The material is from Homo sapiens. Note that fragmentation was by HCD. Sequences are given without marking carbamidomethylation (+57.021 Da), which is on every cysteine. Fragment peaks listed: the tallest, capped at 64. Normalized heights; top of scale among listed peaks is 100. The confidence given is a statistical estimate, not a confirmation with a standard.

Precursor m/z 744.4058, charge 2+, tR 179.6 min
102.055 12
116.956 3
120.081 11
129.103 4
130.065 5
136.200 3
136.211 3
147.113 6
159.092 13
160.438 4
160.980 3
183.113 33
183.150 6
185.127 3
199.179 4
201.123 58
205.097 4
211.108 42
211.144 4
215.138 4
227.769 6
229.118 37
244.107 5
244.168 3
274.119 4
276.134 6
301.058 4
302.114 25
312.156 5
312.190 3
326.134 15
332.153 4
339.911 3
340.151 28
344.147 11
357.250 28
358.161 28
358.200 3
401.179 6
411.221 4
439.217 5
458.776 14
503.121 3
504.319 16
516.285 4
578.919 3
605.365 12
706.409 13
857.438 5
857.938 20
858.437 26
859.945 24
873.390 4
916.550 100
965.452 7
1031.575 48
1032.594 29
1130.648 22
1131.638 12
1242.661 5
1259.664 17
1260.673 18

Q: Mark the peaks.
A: 147.113 (y1 +K), 357.250 (y3 +PL), 504.319 (y4 +F), 605.365 (y5 +T), 706.409 (y6 +T), 916.550 (y8 +PI), 458.776 (y8(2+)), 1031.575 (y9 +D), 1130.648 (y10 +V), 229.118 (b2 +EV), 358.161 (b3 +E), 129.103 (y1-H2O), 1242.661 (y11-NH3), 211.108 (b2-H2O), 340.151 (b3-H2O), 439.217 (b4-H2O), 102.055 (a1), 201.123 (a2), 183.150 (internal PI-CO), 211.144 (internal PI), 215.138 (internal IT), 312.156 (internal VDP), 312.190 (internal PIT), 326.134 (internal EVD-H2O), 344.147 (internal EVD), 120.081 (imm(F))

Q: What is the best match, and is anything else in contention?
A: EVEVDPITTFPLK, 99%

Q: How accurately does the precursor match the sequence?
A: The expected m/z is 744.4032, making the error +3.4 ppm.

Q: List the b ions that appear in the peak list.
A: b2 and b3.

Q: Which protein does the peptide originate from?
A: Collagen alpha-1(XIV) chain (COL14A1, Q05707), residues 579 to 591.

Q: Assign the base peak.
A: The ion y8 accounts for m/z 916.550: the last 8 residues (PITTFPLK), charge 1+.